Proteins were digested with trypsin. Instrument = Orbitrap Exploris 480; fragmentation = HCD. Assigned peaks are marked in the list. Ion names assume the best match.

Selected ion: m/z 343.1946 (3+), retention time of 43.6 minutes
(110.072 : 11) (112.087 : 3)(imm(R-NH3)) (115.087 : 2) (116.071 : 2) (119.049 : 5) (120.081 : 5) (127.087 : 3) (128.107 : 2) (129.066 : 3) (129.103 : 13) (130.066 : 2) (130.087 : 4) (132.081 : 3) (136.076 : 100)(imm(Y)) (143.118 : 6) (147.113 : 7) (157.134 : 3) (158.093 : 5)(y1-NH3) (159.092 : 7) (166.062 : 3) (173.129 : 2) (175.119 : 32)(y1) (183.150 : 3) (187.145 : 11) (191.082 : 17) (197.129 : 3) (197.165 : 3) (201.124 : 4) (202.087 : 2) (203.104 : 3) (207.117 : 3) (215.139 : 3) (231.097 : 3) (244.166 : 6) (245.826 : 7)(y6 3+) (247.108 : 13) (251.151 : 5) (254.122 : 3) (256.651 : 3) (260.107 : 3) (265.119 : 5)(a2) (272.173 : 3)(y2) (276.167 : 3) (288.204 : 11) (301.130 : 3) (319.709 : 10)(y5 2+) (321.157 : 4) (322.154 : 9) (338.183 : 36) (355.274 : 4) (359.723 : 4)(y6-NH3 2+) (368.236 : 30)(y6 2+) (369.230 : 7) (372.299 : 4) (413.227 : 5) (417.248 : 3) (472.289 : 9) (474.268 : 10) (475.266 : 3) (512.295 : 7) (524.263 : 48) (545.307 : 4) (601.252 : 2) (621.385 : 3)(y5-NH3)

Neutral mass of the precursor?
Using (m/z − 1.00728) × 3, the mass is 1026.562 Da.

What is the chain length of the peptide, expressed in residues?
8 residues in total.

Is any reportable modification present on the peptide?
No, nothing to report.

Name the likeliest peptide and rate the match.
EYPLRPPR
Assignment confidence: 0.98